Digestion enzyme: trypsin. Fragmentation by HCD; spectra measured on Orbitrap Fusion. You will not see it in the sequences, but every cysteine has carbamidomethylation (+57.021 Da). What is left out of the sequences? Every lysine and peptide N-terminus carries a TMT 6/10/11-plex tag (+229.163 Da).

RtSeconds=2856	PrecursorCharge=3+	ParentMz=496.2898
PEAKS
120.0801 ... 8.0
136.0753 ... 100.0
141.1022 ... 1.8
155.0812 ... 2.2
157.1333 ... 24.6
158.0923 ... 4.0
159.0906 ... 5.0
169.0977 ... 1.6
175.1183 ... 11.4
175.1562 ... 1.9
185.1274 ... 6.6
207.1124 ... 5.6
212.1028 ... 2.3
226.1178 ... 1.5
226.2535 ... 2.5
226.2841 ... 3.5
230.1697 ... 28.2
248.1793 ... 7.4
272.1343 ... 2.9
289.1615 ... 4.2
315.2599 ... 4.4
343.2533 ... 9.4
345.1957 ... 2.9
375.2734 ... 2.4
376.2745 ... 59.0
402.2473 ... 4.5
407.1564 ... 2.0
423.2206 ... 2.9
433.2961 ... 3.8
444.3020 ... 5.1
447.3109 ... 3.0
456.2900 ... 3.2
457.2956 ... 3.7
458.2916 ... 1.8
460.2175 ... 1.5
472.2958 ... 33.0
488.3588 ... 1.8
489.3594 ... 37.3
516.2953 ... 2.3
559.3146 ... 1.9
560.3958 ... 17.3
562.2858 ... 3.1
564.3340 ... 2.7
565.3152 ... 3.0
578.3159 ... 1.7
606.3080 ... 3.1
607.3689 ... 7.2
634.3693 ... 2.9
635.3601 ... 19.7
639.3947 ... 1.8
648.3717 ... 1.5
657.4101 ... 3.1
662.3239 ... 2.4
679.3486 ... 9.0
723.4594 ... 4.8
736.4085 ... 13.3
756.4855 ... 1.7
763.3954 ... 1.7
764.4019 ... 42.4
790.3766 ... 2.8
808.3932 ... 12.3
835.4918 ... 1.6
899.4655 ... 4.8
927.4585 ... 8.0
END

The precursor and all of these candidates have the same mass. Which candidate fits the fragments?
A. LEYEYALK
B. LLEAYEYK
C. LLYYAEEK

A.

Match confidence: 99%
Peak labels: 136.08 -> Imm-Y, 157.13 -> int(AL-CO), 185.13 -> int(AL), 230.17 -> cleaved tag, 315.26 -> a1, 343.25 -> b1, 376.27 -> y1, 444.30 -> a2, 472.30 -> b2, 489.36 -> y2, 560.40 -> y3, 607.37 -> a3, 635.36 -> b3, 723.46 -> y4, 736.41 -> a4, 764.40 -> b4, 899.47 -> a5, 927.46 -> b5